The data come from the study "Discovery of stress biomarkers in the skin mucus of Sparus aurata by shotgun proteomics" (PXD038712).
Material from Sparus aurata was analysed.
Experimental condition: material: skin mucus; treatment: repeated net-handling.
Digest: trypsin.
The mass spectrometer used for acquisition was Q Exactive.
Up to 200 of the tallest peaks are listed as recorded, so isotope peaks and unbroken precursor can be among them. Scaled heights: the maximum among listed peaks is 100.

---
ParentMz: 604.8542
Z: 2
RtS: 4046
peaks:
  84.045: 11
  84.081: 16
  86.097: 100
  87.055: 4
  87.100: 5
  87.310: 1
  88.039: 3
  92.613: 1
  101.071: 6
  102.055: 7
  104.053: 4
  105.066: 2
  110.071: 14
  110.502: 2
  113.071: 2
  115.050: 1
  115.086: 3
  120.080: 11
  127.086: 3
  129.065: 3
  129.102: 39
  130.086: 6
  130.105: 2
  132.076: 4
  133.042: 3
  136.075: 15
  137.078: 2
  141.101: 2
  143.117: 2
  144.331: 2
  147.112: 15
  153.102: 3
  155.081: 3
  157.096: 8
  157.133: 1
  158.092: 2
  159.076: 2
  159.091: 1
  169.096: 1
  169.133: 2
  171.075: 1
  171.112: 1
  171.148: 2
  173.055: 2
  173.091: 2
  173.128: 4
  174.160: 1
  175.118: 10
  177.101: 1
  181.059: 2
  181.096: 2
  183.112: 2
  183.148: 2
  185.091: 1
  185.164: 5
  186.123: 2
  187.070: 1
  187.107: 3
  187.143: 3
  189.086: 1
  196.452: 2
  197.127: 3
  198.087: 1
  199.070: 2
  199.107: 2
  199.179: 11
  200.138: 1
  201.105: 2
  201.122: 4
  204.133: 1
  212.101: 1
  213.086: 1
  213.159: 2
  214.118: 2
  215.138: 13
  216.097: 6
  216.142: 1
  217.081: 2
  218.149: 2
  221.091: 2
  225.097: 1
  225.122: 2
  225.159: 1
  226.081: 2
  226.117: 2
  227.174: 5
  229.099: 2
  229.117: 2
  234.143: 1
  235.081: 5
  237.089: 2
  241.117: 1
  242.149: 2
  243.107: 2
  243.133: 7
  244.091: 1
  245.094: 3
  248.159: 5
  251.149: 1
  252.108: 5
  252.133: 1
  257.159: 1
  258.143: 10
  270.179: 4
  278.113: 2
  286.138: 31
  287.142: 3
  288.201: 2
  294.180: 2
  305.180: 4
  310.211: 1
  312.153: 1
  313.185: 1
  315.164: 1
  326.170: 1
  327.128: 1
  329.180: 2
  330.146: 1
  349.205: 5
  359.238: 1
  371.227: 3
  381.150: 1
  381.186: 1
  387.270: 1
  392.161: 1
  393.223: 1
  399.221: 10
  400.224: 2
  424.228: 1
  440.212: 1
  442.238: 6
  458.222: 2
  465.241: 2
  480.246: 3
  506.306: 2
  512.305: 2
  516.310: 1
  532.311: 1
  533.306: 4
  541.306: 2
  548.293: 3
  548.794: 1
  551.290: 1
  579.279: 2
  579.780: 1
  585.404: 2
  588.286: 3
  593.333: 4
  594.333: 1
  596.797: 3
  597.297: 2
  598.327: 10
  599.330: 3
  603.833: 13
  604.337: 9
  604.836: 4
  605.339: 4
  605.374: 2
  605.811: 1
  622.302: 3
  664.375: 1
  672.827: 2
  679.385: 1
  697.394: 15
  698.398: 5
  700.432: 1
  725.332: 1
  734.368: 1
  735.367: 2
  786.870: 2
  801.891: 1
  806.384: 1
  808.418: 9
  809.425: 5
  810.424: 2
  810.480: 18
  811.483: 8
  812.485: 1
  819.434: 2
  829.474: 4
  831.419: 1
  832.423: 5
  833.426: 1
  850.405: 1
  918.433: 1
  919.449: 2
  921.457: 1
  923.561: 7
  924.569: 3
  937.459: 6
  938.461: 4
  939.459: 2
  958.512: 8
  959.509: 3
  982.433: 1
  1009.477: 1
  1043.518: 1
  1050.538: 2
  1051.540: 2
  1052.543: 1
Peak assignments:
| m/z | ion |
|---|---|
| 84.081 | Imm-K-NH3 |
| 86.097 | Imm-L/I |
| 87.100 | Imm-L/I M+1 |
| 88.039 | a1 |
| 110.071 | Imm-H |
| 129.102 | y1-H2O |
| 130.086 | y1-NH3 |
| 130.105 | y1-H2O M+1 |
| 143.117 | int(GL-CO) |
| 147.112 | y1 |
| 157.096 | int(VG) |
| 159.076 | int(SA) |
| 171.112 | int(GL) |
| 173.055 | b2 |
| 185.164 | int(IV-CO) |
| 199.179 | int(LI-CO) |
| 200.138 | y2-H2O |
| 201.122 | y2-NH3 |
| 213.159 | int(IV) |
| 218.149 | y2 |
| 225.097 | int(HS) |
| 227.174 | int(LI) |
| 258.143 | a3 |
| 270.179 | int(IVG) |
| 286.138 | b3 |
| 287.142 | b3 M+1 |
| 305.180 | y3 |
| 349.205 | y7++ |
| 371.227 | a4 |
| 381.186 | int(GVHS) |
| 393.223 | int(VGVH) |
| 399.221 | b4 |
| 400.224 | b4 M+1 |
| 424.228 | y4-H2O |
| 442.238 | y4 |
| 512.305 | b5 |
| 541.306 | y5 |
| 598.327 | y6 |
| 599.330 | y6 M+1 |
| 679.385 | y7-H2O |
| 697.394 | y7 |
| 698.398 | y7 M+1 |
| 810.480 | y8 |
| 811.483 | y8 M+1 |
| 812.485 | y8 M+2 |
| 923.561 | y9 |
| 924.569 | y9 M+1 |
Likeliest peptide: DGLIIVGVHSAK
Confidence: 99%
Error: +1.1 ppm; Backbone bonds with an ion: 10 of 11; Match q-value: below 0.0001; Source protein: NHL repeat-containing protein 2 (NHLRC2, A0A671X1Z6); Protein positions: 106-117; Taxon: Sparus aurata; Measured neutral mass: 1207.694 Da